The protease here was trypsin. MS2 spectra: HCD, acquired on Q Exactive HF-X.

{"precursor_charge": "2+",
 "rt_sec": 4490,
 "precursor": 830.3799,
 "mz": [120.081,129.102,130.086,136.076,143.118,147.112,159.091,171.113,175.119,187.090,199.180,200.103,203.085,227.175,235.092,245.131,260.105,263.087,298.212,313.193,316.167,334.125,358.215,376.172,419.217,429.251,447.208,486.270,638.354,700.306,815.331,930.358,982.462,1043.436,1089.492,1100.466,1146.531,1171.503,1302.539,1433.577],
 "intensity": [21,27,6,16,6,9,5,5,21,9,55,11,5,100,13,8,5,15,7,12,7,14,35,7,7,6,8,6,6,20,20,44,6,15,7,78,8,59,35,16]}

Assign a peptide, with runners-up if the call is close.
LLMMAGIDDCYTSAR
Est. probability: 0.99

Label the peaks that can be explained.
Imm-Y (136.08), int GI-CO (143.12), int GI (171.11), y1 (175.12), a2 (199.18), int MA (203.09), b2 (227.18), int MM-CO (235.09), int LM (245.13), int MAG (260.11), int MM (263.09), int MMA (334.13), b3 (358.22), int LMM (376.17), int LMMA (447.21), y6 (700.31), y7 (815.33), y8 (930.36), y9 (1043.44), y10 (1100.47), y11 (1171.50), y12 (1302.54), y13 (1433.58)

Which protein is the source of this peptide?
Small ribosomal subunit protein uS5 (RPS2, P15880), residues 213 to 227.

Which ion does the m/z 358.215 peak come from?
The signal at m/z 358.215 corresponds to b3, namely the first 3 residues (LLM), charge 1+.

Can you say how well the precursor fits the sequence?
A theoretical m/z of 830.3806 puts the error at -0.8 ppm.